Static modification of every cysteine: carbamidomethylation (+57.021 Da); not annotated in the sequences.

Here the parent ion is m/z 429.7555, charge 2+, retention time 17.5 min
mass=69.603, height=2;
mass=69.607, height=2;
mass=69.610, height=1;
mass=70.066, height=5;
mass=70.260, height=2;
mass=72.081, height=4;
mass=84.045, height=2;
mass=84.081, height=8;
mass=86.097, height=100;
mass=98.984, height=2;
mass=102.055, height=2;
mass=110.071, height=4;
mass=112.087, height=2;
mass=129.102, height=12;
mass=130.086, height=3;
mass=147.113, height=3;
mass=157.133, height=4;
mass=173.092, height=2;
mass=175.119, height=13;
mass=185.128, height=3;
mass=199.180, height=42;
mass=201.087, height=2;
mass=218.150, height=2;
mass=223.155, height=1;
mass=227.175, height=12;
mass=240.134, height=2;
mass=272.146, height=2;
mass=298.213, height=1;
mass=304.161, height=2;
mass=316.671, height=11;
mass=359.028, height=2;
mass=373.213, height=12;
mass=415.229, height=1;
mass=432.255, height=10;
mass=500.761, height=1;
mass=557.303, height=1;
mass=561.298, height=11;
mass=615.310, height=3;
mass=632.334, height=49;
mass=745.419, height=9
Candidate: LLAEKER
Certainty: 0.99
Modified residues: none
Elemental formula: C37H67N11O12
Calculated mass: 857.4971 Da
Precursor error: -0.7 ppm
Explained intensity: 86%
Order taken from the database: none
Matched peaks:
- 84.045: immonium E-H2O
- 84.081: immonium K-NH3
- 86.097: immonium L/I
- 102.055: immonium E
- 112.087: immonium R-NH3
- 157.133: internal-LA-CO
- 173.092: internal-AE-CO
- 175.119: y1
- 185.128: internal-LA
- 199.180: a2
- 201.087: internal-AE
- 227.175: b2
- 272.146: y4-H2O 2+
- 298.213: b3
- 304.161: y2
- 316.671: y5 2+
- 373.213: y6 2+
- 415.229: y3-NH3
- 432.255: y3
- 561.298: y4
- 615.310: y5-NH3
- 632.334: y5
- 745.419: y6

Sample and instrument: The sample comes from Homo sapiens. Digest: trypsin. MS/MS on Q Exactive, fragmentation by HCD.